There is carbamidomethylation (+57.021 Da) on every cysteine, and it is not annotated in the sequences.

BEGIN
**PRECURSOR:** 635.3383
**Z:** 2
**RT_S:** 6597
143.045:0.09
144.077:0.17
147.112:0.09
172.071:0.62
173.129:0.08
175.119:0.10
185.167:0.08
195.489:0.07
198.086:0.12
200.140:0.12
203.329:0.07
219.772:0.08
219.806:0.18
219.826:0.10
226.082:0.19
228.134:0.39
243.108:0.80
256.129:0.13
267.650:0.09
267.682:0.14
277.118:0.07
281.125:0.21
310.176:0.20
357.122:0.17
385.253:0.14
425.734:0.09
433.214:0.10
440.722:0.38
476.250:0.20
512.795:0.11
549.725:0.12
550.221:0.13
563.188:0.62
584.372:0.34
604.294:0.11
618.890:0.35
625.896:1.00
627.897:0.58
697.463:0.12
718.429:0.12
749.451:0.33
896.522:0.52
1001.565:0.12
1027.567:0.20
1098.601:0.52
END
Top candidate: [Carbamyl]-QAMFLNLVYK - 99%
Modifications: carbamylation on the N-terminus
Formula: C59H92N14O15S
Share of listed intensity explained: 36%
Backbone bonds with an ion: 6 of 9
Neutral mass: 1268.662 Da
Order not fixed by the main ion series: L5-V8
Annotated peaks:
- y1 +K, 147.112
- y2 +Y, 310.176
- y6, 749.451
- y7 +F, 896.522
- y8 +M, 1027.567
- y9 +A, 1098.601
- b1 +[Carbamyl]-Q, 172.071
- b2 +A, 243.108
- b2-NH3, 226.082
- b3-NH3, 357.122
- a1, 144.077

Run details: Sample: Homo sapiens. Conditions of this sample: strain: NB4; material: cells; medium: RPMI-1640; method: label-free nanoLC-MS/MS, Q Exactive, Top10 HCD. The peptides come from proteins digested with trypsin. Ion dissociation was performed by HCD.